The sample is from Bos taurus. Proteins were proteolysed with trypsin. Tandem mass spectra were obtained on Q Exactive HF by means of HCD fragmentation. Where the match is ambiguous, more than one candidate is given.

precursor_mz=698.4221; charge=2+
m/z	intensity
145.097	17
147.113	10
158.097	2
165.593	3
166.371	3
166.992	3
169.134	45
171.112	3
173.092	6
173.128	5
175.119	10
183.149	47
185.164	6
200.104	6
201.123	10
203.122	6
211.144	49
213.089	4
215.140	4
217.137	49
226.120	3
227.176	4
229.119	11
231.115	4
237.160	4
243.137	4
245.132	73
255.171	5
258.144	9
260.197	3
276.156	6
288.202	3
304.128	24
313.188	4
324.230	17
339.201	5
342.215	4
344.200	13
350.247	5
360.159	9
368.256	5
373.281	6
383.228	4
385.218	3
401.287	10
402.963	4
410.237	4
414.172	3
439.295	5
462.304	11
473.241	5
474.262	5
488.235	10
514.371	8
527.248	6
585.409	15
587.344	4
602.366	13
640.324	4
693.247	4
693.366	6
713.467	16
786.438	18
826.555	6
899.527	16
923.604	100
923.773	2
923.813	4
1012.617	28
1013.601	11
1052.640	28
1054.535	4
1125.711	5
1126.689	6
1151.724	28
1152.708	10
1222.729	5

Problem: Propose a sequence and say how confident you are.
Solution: LMVEPLQAILIR (almost certain, 99%)

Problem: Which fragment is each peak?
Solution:
y1 +R	175.119
y2 +I	288.202
y3 +L	401.287
y4 +I	514.371
y5 +A	585.409
y6 +Q	713.467
y7 +L	826.555
y8 +P	923.604
y8(2+)	462.304
y9 +E	1052.640
y10 +V	1151.724
b2 +LM	245.132
b3 +V	344.200
b4 +E	473.241
a2	217.137
internal PL-CO	183.149
internal QA	200.104
internal VE-CO	201.123
internal MV-CO	203.122
internal PL	211.144
internal IL	227.176
internal VE	229.119
internal MV	231.115
internal LQA	313.188
internal PLQ	339.201
internal MVE	360.159
internal PLQA	410.237

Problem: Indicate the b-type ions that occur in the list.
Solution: b2, b3 and b4.

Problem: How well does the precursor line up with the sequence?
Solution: Theoretical m/z = 698.4232, thus error = -1.6 ppm.

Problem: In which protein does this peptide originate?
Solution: Cullin-2 (CUL2, Q08DE9), residues 150 to 161.

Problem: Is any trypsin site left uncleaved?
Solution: It has none.